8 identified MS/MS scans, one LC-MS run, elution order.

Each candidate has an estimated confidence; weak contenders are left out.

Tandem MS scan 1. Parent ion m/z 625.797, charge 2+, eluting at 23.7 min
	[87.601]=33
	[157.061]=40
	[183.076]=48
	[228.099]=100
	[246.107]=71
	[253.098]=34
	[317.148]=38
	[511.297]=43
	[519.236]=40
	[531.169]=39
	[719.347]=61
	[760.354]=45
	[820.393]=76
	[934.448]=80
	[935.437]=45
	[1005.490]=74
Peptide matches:
- SSAANTSLDQEK, probability 90%
PTMs: none
Calculated monoisotopic mass: 1249.5786 Da
Matched intensity: 67%
Organism: Bacillus atrophaeus
Annotated peaks: 157.061 b_2-H2O | 228.099 b_3-H2O | 246.107 b_3 | 317.148 b_4 | 519.236 y_4 | 719.347 y_6 | 820.393 y_7 | 934.448 y_8 | 1005.490 y_9

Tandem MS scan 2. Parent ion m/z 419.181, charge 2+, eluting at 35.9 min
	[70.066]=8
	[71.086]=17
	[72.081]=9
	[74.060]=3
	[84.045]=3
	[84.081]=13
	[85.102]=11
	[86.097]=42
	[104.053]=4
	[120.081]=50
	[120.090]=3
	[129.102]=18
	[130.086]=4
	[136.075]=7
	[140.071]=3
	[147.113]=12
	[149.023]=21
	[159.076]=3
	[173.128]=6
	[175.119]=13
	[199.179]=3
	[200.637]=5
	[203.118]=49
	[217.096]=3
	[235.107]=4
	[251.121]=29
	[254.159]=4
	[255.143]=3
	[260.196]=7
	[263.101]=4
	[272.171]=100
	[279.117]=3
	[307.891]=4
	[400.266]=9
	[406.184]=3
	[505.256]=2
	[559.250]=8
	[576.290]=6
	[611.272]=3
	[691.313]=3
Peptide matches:
- FMGDDPR, probability 90%
PTMs: none
Calculated monoisotopic mass: 836.3487 Da
Matched intensity: 44%
Organism: Bacillus atrophaeus
Annotated peaks: 70.066 Imm-P | 104.053 Imm-M | 120.081 Imm-F | 175.119 y_1 | 251.121 a_2 | 254.159 y_2-H2O | 255.143 y_2-NH3 | 272.171 y_2 | 279.117 b_2 | 559.250 y_5

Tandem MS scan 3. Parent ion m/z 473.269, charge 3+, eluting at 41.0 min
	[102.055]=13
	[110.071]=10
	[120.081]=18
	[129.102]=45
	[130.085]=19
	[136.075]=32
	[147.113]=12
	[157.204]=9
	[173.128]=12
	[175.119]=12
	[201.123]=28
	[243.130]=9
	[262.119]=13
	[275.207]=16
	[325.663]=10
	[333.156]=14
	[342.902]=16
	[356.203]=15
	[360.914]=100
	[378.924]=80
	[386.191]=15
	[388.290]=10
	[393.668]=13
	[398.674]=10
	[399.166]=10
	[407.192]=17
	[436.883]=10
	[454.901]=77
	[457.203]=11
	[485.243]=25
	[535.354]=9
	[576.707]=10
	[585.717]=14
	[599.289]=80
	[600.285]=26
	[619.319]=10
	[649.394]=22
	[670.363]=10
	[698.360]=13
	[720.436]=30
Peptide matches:
- RQAENVANFLKK, probability 99%
PTMs: none
Calculated monoisotopic mass: 1416.7837 Da
Matched intensity: 40%
Organism: Bacillus atrophaeus
Annotated peaks: 102.055 Imm-E | 120.081 Imm-F | 129.102 y_1-H2O | 130.085 y_1-NH3 | 147.113 y_1 | 243.130 b_4 2+ | 275.207 y_2 | 333.156 internal-ANF | 356.203 b_3 | 388.290 y_3 | 485.243 b_4 | 535.354 y_4 | 599.289 b_5 | 649.394 y_5 | 670.363 a_6 | 698.360 b_6 | 720.436 y_6

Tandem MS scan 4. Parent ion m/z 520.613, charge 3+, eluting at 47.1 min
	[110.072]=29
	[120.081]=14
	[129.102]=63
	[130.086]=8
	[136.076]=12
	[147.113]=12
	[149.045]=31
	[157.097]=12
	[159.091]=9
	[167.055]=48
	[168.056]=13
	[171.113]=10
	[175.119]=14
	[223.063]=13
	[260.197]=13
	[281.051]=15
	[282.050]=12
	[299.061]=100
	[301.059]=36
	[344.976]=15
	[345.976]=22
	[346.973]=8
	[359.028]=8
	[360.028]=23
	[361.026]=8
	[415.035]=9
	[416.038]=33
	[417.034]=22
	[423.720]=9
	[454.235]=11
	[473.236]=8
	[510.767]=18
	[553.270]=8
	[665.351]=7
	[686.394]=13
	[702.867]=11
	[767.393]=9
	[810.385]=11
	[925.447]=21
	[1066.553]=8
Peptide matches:
- GVVHTHGWAFAHLK, probability 90%
PTMs: none
Calculated monoisotopic mass: 1558.8157 Da
Matched intensity: 25%
Organism: Bacillus atrophaeus
Annotated peaks: 110.072 Imm-H | 120.081 Imm-F | 129.102 a_2 | 130.086 y_1-NH3 | 147.113 y_1 | 157.097 b_2 | 159.091 Imm-W | 260.197 y_2 | 473.236 b_9 2+ | 686.394 y_6 | 1066.553 y_9

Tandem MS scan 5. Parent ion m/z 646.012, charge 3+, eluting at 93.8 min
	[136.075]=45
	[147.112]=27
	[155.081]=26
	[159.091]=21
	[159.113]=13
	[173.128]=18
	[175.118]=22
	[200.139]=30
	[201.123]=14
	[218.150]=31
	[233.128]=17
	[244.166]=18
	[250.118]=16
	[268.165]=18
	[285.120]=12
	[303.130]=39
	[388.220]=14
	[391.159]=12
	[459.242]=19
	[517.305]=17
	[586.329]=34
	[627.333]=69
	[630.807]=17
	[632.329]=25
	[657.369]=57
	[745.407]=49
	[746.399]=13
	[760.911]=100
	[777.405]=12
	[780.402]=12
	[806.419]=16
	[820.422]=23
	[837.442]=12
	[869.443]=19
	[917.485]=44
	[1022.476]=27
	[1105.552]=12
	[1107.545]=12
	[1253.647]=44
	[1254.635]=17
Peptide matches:
- TSNIPGIPEHIKEMLEK, probability 90%
PTMs: none
Calculated monoisotopic mass: 1935.0135 Da
Matched intensity: 31%
Organism: Bacillus atrophaeus
Annotated peaks: 147.112 y_1 | 268.165 internal-IPG | 285.120 b_3-H2O | 303.130 b_3 | 627.333 y_10 2+ | 760.911 y_13 2+ | 777.405 y_6 | 1253.647 y_10
Likely also present: KMQMIFQDPYASLNPR (3+), giving 175.118 y_1 | 586.329 y_5 | 657.369 y_6 | 917.485 y_8 | 1022.476 b_8

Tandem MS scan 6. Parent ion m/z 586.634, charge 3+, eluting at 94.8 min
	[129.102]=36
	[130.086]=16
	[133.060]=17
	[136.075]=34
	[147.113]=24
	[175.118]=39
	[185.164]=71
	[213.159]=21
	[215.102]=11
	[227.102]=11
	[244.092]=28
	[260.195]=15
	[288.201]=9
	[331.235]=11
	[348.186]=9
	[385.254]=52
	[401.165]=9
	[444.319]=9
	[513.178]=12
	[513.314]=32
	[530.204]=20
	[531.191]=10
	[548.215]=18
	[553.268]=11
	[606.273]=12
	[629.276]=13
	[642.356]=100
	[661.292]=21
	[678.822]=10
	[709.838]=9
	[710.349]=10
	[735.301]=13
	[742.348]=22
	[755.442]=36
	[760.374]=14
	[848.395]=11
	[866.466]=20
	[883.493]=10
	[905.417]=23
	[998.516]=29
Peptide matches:
- QSC[Carbamidomethyl]TALVDQLEQPIR, probability 99%
PTMs: carbamidomethylation on C3
Calculated monoisotopic mass: 1756.8778 Da
Matched intensity: 64%
Organism: Bacillus atrophaeus
Annotated peaks: 175.118 y_1 | 185.164 internal-LV-CO | 213.159 internal-LV | 215.102 internal-VD | 244.092 internal-DQ | 288.201 y_2 | 385.254 y_3 | 513.314 y_4 | 530.204 b_5-H2O | 531.191 b_5-NH3 | 548.215 b_5 | 642.356 y_5 | 661.292 b_6 | 742.348 b_7-H2O | 755.442 y_6 | 760.374 b_7 | 866.466 y_7-NH3 | 883.493 y_7 | 998.516 y_8

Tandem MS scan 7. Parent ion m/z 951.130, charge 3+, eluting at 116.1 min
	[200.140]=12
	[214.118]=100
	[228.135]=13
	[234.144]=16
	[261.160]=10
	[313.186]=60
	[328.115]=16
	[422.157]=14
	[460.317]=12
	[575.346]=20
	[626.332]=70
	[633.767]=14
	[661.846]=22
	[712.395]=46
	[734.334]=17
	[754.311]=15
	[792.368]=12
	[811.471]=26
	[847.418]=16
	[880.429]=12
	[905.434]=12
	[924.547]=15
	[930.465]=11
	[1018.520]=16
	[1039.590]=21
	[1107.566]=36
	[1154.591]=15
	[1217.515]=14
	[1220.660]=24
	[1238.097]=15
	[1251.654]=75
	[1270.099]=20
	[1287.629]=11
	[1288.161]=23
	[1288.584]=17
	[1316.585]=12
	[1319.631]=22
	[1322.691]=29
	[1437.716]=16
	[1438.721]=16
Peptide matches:
- NVVYEEIKM[Oxidation]YEDAPDDIVHDLLSK, probability 99%
PTMs: oxidation on M9
Calculated monoisotopic mass: 2850.3633 Da
Matched intensity: 68%
Organism: Bacillus atrophaeus
Annotated peaks: 214.118 b_2 | 234.144 y_2 | 313.186 b_3 | 328.115 internal-PDD | 422.157 internal-YEE | 626.332 y_11 2+ | 661.846 y_12 2+ | 712.395 y_6 | 734.334 b_6 | 811.471 y_7 | 847.418 b_7 | 924.547 y_8 | 1154.591 y_10 | 1238.097 y_21-CH4SO 2+ | 1251.654 y_11 | 1270.099 y_21 2+ | 1287.629 y_22-CH4SO 2+ | 1319.631 y_22 2+ | 1322.691 y_12 | 1437.716 y_13 | 1438.721 y_13 M+1

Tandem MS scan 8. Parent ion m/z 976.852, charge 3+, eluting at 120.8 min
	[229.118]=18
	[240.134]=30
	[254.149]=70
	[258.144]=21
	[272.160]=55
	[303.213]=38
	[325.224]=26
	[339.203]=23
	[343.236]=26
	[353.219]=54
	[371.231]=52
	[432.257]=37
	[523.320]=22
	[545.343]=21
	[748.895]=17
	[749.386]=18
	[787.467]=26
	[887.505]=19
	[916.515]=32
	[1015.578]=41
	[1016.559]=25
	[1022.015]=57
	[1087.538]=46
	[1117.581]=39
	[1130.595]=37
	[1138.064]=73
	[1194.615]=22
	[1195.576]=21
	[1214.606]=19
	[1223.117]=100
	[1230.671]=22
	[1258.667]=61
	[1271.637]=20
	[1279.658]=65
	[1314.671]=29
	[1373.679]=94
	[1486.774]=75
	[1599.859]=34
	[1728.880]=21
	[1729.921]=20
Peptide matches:
- IASVLGLTMGEQELLDQDVEELIEKR, probability 90%
PTMs: none
Calculated monoisotopic mass: 2927.5162 Da
Matched intensity: 82%
Organism: Bacillus atrophaeus
Annotated peaks: 229.118 internal-LD | 240.134 internal-EK-H2O | 254.149 b_3-H2O | 258.144 internal-EK | 272.160 b_3 | 303.213 y_2 | 343.236 a_4 | 353.219 b_4-H2O | 371.231 b_4 | 432.257 y_3 | 523.320 b_6-H2O | 545.343 y_4 | 787.467 y_6 | 916.515 y_7 | 1015.578 y_8 | 1022.015 y_17 2+ | 1087.538 y_18 2+ | 1130.595 y_9 | 1138.064 y_19 2+ | 1194.615 y_20 2+ | 1214.606 y_21-NH3 2+ | 1223.117 y_21 2+ | 1258.667 y_10 | 1279.658 y_22 2+ | 1373.679 y_11 | 1486.774 y_12 | 1599.859 y_13 | 1728.880 y_14

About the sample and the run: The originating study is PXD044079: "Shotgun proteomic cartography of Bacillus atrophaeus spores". Derived from Bacillus atrophaeus ATCC 9372. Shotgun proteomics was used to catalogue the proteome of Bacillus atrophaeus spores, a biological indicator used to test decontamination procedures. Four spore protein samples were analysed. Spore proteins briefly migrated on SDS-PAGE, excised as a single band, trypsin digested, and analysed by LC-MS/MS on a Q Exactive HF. The sample: strain: ATCC 9372; material: spores; extract: SDS-PAGE single band, trypsin digest. Digestion: trypsin. Spectra from Q Exactive HF.